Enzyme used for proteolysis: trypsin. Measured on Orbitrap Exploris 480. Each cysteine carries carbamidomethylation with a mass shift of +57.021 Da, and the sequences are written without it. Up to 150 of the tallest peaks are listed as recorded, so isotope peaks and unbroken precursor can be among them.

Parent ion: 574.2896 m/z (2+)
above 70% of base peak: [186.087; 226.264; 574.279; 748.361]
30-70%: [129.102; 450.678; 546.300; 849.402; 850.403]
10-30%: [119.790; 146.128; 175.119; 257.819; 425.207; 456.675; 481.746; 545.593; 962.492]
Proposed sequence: ANLTSDKENR
Estimated confidence: confident
Backbone bonds with an ion: 5 of 9
Fragment annotation: 186.087 is b2; 748.361 is y6; 849.402 is y7; 546.300 is y4; 850.403 is y7 iso1; 962.492 is y8; 425.207 is y7²⁺; 481.746 is y8²⁺; 175.119 is y1